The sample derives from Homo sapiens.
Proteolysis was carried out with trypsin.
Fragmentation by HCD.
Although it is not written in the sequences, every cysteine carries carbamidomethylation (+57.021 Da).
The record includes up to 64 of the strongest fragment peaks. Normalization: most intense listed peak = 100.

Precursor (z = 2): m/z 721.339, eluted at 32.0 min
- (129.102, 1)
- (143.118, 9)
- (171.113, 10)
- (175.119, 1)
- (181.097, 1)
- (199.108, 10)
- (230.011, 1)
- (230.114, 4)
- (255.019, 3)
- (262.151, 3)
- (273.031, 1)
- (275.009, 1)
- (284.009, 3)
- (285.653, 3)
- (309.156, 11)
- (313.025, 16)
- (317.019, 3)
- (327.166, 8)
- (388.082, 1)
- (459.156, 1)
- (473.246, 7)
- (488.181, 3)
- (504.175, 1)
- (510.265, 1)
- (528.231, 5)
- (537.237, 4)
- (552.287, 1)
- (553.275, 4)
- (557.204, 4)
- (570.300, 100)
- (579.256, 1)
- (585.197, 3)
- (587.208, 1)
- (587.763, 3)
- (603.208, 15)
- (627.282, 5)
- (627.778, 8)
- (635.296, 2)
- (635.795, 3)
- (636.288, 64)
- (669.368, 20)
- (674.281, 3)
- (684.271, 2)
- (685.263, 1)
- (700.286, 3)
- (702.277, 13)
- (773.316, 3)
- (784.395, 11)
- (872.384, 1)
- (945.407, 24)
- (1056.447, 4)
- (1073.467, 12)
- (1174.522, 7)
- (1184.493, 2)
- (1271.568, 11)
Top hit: AVPTQ[Deamidated]CDVPPNSR (99%)
Formula: C59H96N18O22S; Matched intensity: 78%; Bonds covered: 9 of 12; Protein match: Lysosomal alpha-glucosidase (GAA, P10253); Position in protein: 77-89
Peak assignments:
* 143.118 = a2
* 171.113 = b2
* 175.119 = y1
* 181.097 = internal PT-H2O
* 199.108 = internal PT
* 262.151 = y2
* 309.156 = internal PPN
* 473.246 = y4
* 488.181 = internal PTQ[Deamidated]C
* 504.175 = internal Q[Deamidated]CDV
* 528.231 = y9-H2O(2+)
* 537.237 = y9(2+)
* 552.287 = y5-H2O
* 553.275 = y5-NH3
* 570.300 = y5
* 587.763 = y10(2+)
* 603.208 = internal PTQ[Deamidated]CD
* 627.282 = y11-H2O(2+)
* 627.778 = y11-NH3(2+)
* 636.288 = y11(2+)
* 669.368 = y6
* 702.277 = internal PTQ[Deamidated]CDV
* 773.316 = b7
* 784.395 = y7
* 872.384 = b8
* 1056.447 = y9-NH3
* 1073.467 = y9
* 1174.522 = y10
* 1271.568 = y11